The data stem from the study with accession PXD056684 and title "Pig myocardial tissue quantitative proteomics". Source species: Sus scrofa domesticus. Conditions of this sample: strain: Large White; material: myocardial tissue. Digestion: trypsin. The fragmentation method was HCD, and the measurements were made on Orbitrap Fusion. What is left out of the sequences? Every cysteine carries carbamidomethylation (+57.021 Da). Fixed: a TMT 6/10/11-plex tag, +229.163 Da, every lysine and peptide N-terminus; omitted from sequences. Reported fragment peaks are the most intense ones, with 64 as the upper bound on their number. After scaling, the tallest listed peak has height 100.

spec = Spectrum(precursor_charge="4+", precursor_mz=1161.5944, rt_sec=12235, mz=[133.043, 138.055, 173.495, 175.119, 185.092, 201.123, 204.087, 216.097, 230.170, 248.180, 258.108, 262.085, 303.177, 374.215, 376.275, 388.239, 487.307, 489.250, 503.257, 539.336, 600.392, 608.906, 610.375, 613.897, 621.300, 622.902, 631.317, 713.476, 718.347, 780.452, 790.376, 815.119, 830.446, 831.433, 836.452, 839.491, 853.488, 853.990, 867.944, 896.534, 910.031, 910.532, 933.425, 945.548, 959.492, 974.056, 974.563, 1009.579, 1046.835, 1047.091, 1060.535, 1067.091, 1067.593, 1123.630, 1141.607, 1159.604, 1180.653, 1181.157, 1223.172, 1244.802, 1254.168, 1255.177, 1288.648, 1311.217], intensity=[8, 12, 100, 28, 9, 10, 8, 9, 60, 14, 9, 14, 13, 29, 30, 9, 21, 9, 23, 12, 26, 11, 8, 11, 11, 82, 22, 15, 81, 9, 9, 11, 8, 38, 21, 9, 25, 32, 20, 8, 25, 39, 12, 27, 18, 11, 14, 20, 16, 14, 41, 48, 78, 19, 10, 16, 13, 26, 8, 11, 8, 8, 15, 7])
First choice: SAVLISSKPGCFIAGADINM(ox)LSACTTSQEVTQISQEAQR - 0.99
Modified residues: oxidation on M20
Cleavages seen: 25 of 38
Precursor neutral mass: 4642.348 Da
Stretches of unproven order: S1-A2, S6-K8, P9-F12, L21-Q28
Fragment matches: y(1) +R at 175.12, y(2) +Q at 303.18, y(3) +A at 374.22, y(4) +E at 503.26, y(5) +Q at 631.32, y(6) +S at 718.35, y(7) +I at 831.43, y(8) +Q at 959.49, y(9) +T at 1060.54, y(10) +V at 1159.60, y(11) +E at 1288.65, b(2) +SA at 388.24, b(3) +V at 487.31, b(4) +L at 600.39, b(5) +I at 713.48, b(8) +SSK at 1244.80, b(8)²⁺ at 622.90, b(12)²⁺ at 853.49, b(13)²⁺ +I at 910.03, b(14)²⁺ +A at 945.55, b(15)²⁺ +G at 974.06, b(16)²⁺ +A at 1009.58, b(17)²⁺ +D at 1067.09, b(18)²⁺ +I at 1123.63, b(19)²⁺ +N at 1180.65, b(20)²⁺ +M(ox) at 1254.17, b(8)-H2O²⁺ at 613.90, internal IS at 201.12, internal SQ at 216.10, internal QE at 258.11, internal NM(ox) at 262.09, imm. C(cam) at 133.04, cleaved tag at 230.17, b(12)²⁺ M+1 at 853.99, b(13)²⁺ M+1 at 910.53, b(15)²⁺ M+1 at 974.56, b(17)²⁺ M+1 at 1067.59, b(19)²⁺ M+1 at 1181.16